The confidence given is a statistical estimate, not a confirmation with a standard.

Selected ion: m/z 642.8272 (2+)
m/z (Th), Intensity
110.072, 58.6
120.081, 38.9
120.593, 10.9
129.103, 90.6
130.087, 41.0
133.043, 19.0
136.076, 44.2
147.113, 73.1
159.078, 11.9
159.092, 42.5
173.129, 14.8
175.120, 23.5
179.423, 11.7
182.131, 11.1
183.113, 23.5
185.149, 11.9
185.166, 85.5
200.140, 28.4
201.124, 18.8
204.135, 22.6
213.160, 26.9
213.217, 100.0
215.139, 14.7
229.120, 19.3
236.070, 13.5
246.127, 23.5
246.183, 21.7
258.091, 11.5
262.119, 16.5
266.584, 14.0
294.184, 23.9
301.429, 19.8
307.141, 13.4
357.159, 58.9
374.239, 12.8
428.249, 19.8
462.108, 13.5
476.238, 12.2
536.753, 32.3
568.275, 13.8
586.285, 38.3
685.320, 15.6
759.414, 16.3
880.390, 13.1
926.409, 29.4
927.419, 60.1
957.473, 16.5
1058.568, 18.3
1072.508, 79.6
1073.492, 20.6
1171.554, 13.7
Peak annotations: 147.11 y1 +K; 294.18 y2 +F; 685.32 y5 +FDE; 957.47 y8 +GSK; 1072.51 y9 +D; 536.75 y9++; 1171.55 y10 +V; 586.29 y10++; 213.16 b2 +IV; 129.10 y1-H2O; 130.09 y1-NH3; 185.17 a2; 120.08 immonium F
Peptide: IVDGSKFDEFK
Confidence: confident
Modified residues: none; Precursor error: +0.1 ppm; Bond coverage: 6 of 10; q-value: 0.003

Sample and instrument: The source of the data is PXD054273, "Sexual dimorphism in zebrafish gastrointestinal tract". Organism of origin: Danio rerio. Recorded for this sample: material: gastrointestinal tract. Digestion protease: trypsin. The measurements used Q Exactive HF as the mass spectrometer and HCD for fragmentation.